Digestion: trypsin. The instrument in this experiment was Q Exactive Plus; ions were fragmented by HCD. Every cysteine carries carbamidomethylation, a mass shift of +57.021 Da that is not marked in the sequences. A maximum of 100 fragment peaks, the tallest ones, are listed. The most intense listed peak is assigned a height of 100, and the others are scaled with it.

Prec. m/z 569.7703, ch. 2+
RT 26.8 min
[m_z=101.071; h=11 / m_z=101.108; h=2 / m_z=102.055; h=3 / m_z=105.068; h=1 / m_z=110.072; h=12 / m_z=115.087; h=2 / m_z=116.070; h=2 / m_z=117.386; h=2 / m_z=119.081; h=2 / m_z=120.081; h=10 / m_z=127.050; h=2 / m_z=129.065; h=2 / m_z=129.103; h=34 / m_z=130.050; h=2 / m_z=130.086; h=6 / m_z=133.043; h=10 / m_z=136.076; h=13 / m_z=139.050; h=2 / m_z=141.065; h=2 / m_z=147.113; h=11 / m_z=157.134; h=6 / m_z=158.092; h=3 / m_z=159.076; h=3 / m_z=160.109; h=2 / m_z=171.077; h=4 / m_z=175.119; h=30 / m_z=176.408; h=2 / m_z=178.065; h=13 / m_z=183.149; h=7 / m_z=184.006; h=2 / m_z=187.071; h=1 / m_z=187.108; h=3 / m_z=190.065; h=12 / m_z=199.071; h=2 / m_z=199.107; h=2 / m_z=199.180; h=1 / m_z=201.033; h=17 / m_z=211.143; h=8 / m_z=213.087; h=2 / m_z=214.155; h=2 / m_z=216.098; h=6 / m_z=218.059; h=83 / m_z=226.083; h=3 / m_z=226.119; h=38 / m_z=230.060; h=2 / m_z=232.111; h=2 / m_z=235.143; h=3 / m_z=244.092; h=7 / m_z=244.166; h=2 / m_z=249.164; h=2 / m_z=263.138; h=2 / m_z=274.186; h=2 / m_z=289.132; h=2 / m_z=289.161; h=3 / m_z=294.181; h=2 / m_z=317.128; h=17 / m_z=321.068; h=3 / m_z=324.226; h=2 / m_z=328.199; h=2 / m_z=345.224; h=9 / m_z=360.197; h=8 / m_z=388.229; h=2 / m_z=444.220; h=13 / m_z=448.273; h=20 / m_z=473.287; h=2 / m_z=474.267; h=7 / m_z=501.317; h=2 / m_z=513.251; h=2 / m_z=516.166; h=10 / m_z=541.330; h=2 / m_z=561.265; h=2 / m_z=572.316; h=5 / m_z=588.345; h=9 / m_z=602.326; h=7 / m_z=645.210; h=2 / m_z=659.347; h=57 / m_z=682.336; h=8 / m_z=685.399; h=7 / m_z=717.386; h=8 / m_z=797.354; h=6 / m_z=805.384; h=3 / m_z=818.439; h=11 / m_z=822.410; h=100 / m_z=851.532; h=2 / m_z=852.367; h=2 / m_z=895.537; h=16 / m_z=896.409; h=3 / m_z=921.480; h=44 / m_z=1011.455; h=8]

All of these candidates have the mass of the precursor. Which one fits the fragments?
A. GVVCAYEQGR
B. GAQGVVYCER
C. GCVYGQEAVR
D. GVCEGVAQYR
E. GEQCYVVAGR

C, peptide GCVYGQEAVR. The b and y ions that match come to 2 for A, 2 for B, 10 for C, 3 for D and 3 for E.

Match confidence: secure, 99%
Fragment assignments: 101.071 is immonium Q, 102.055 is immonium E, 133.043 is immonium C(cam), 136.076 is immonium Y, 158.092 is y1-NH3+, 175.119 is y1+, 190.065 is a2+, 218.059 is b2+, 235.143 is int VY-CO, 263.138 is int VY, 274.186 is y2+, 289.132 is a3+, 317.128 is b3+, 328.199 is y3-NH3+, 345.224 is y3+, 474.267 is y4+, 602.326 is y5+, 659.347 is y6+, 805.384 is y7-NH3+, 822.410 is y7+, 921.480 is y8+